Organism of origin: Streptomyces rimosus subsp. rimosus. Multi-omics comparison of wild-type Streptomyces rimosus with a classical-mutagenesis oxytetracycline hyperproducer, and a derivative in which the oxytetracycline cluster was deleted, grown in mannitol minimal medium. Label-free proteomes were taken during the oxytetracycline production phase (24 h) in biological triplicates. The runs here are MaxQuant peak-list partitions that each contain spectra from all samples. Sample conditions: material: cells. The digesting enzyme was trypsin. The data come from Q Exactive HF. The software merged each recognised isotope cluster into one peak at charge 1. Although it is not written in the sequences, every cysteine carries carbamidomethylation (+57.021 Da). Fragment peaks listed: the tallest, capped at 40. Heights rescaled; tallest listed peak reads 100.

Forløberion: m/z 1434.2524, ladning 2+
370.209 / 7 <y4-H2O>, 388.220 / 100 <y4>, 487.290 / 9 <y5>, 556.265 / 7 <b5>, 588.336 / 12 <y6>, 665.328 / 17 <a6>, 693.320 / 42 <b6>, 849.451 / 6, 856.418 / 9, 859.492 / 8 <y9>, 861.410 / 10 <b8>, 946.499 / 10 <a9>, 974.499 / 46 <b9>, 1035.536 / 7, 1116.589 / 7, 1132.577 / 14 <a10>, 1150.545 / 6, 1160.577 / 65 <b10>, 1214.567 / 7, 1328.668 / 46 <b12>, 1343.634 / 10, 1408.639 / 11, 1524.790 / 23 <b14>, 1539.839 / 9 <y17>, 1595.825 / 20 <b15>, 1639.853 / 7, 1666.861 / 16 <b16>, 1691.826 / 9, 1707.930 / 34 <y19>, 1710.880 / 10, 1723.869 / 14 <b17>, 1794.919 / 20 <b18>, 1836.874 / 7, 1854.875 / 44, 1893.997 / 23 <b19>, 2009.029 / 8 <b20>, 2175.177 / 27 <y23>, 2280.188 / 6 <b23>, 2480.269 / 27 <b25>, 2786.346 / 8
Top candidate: (ac)-TESPVHPALWPAPVAAGAVDATVTVPGSK (secure, 99%)
Elemental formula: C130H203N33O40 | Calculated monoisotopic mass: 2866.4865 Da | Error: +1.3 ppm | Matched intensity: 81% | Bond coverage: 16 of 28 | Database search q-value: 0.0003 | Protein: 3-phosphoshikimate 1-carboxyvinyltransferase (aroA1, A0ABY3Z0P3)